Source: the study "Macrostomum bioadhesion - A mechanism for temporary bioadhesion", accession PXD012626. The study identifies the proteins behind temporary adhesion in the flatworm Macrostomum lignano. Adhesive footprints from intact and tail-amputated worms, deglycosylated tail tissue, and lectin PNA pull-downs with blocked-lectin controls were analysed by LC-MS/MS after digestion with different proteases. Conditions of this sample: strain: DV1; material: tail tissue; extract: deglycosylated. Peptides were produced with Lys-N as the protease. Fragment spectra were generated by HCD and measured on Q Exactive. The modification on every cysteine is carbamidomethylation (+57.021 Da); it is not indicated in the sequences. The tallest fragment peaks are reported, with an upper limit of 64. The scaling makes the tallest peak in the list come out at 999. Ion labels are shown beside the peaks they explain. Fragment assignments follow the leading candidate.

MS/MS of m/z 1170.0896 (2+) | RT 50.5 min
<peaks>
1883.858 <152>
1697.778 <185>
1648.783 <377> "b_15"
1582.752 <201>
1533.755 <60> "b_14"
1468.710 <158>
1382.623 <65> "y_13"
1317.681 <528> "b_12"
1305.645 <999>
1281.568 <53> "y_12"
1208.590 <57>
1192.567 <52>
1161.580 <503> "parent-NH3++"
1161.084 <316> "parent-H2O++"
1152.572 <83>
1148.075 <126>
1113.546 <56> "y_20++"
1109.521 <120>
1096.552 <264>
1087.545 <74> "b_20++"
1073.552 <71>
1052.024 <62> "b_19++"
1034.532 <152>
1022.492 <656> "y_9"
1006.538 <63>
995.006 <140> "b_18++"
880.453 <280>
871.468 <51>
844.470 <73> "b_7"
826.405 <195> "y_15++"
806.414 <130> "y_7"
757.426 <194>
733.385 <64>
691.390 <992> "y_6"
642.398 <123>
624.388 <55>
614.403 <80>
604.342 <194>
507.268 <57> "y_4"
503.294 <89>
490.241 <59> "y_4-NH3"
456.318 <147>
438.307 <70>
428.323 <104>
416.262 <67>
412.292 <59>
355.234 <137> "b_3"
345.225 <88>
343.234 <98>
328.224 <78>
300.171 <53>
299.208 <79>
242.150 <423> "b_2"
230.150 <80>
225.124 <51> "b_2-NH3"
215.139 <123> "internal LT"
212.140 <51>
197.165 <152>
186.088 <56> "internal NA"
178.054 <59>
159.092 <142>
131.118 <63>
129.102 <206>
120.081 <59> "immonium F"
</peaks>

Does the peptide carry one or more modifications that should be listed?
The answer is no.

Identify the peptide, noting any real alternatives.
LQIFGERLTGSDSEDALRNAF, probability 0.99

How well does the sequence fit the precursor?
With a calculated m/z of 1170.0849, the error comes to +4.0 ppm.

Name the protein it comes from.
Myosin regulatory light chain ef-hand protein (A0A1I8H173), residues 83 to 103; number of other genes with the same peptide: 2.

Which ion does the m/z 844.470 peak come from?
m/z 844.470 is due to b_7, that is, the first 7 residues (LQIFGER), charge 1+.